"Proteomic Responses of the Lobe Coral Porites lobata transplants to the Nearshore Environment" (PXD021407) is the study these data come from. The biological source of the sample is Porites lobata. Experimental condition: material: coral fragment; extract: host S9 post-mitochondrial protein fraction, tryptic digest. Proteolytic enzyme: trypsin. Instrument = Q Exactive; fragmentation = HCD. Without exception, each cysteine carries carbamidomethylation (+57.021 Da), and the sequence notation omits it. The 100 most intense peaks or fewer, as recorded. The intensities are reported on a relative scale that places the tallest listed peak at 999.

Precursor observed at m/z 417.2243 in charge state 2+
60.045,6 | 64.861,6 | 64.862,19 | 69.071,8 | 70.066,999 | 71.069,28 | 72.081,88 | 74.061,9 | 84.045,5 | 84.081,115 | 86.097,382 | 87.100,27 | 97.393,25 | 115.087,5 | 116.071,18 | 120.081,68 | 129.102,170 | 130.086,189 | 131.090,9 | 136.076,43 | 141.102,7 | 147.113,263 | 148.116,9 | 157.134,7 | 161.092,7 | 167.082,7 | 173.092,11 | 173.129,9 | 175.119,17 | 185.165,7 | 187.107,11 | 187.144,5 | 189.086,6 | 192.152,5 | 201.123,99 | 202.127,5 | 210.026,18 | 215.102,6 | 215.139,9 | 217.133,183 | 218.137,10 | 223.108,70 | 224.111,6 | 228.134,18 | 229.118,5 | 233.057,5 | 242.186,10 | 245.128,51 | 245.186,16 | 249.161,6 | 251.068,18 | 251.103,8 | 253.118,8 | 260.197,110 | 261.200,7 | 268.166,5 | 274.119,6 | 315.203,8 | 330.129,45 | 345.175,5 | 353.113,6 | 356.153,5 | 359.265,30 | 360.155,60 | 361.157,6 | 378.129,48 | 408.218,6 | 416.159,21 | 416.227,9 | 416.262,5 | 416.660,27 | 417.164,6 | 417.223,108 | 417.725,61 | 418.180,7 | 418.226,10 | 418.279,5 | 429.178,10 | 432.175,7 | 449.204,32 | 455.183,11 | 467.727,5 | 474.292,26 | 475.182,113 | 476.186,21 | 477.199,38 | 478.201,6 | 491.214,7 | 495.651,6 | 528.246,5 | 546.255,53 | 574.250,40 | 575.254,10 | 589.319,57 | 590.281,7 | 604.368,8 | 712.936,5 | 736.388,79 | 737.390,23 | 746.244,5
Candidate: PFDDVIK
Chance of being right: 99%
Mods: none
Elemental formula: C39H60N8O12
Calculated monoisotopic mass: 832.4331 Da
Error: +1.2 ppm
Explained intensity: 83%
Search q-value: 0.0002
From protein: EF-hand domain-containing protein (PLOB_00033679, A0ABN8P1D0)
Measured neutral mass: 832.434 Da
Order not fixed by the main ion series: none
Fragment assignments:
y1 +K 147.113
y2 +I 260.197
y3 +V 359.265
y4 +D 474.292
y5 +D 589.319
y6 +F 736.388
b2 +PF 245.128
b3 +D 360.155
b4 +D 475.182
b5 +V 574.250
y1-H2O 129.102
y1-NH3 130.086
y2-H2O 242.186
a2 217.133
a5 546.255
precursor-H2O++ 408.218
precursor++ 417.223
internal DV-CO 187.107
internal DV 215.102
internal DDV 330.129
internal FDD 378.129
internal FDDV 477.199
imm P 70.066
imm V 72.081
imm K-NH3 84.081
imm L/I 86.097
imm F 120.081
imm P isotope 71.069
imm L/I isotope 87.100
y1-NH3 isotope 131.090
y1 isotope 148.116
a2 isotope 218.137
y2 isotope 261.200
b3 isotope 361.157
precursor++ isotope 417.725
precursor++ 2nd isotope 418.226
b4 isotope 476.186
internal FDDV isotope 478.201
b5 isotope 575.254
y6 isotope 737.390